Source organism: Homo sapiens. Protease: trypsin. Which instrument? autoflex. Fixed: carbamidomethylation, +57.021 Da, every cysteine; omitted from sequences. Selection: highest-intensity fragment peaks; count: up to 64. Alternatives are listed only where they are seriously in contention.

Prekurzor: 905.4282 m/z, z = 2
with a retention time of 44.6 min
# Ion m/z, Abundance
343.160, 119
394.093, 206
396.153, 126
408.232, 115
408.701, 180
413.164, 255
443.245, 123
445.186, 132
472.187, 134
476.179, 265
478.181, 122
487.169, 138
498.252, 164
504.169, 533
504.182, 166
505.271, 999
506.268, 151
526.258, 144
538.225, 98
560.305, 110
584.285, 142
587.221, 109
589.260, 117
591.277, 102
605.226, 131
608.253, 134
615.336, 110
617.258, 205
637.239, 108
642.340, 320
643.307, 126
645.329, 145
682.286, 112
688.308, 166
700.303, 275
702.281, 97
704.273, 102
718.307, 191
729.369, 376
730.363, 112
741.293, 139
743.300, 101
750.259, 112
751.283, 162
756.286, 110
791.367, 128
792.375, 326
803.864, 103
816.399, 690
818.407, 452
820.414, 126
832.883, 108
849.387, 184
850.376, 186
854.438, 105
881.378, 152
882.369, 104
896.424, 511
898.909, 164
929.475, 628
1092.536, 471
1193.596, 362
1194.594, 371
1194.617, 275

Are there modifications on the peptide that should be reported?
The answer is no.

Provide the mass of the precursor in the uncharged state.
Neutral mass = 2 × (m/z − 1.00728) = 1808.842 Da.

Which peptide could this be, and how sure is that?
1. LDDCITYISSHPNFK (confidence 99%)

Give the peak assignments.
408.701 [y7++]; 476.179 [a4]; 504.182 [b4]; 505.271 [y4]; 589.260 [a5]; 617.258 [b5]; 642.340 [y5]; 645.329 [y11-NH3++]; 700.303 [b6-H2O]; 718.307 [b6]; 729.369 [y6]; 791.367 [y13++]; 816.399 [y7]; 881.378 [b7]; 896.424 [parent-H2O++]; 929.475 [y8]; 1092.536 [y9]; 1193.596 [y10]; 1194.594 [y10 13C]

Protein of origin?
Conserved oligomeric Golgi complex subunit 3 (COG3, Q96JB2), residues 229 to 243.

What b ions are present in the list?
b4, b5, b6 and b7.

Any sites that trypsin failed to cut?
No site was missed.

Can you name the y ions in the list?
y4, y5, y6, y7, y8, y9, y10 and y13.